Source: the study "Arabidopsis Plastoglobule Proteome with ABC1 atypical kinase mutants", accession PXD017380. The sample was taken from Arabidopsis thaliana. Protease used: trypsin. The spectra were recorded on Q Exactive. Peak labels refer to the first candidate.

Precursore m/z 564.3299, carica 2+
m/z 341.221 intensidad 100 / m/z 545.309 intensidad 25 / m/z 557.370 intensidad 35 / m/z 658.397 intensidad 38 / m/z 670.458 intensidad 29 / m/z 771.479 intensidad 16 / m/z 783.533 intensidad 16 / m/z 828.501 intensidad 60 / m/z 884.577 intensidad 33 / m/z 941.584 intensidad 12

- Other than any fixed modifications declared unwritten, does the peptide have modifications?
  No, none.

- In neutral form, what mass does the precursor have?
  That works out to 1126.645 Da: (m/z − 1.00728) × 2.

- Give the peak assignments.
  341.221 y3; 545.309 y5; 658.397 y6; 771.479 y7; 828.501 y8; 941.584 y9

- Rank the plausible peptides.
  ADLGLLGFPPK
Posterior probability: 99%

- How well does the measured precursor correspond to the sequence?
  Compared with the calculated m/z (564.3266), the error amounts to +5.8 ppm.

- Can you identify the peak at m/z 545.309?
  That peak, m/z 545.309, is y5: the last 5 residues (GFPPK), charge 1+.

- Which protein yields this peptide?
  Protein LPA3 (LPA3, Q8H0W0), residues 231 to 241; it is shared, with other genes numbering 1.

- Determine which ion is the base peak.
  Peak m/z 341.221 -> y3: the last 3 residues (PPK), charge 1+.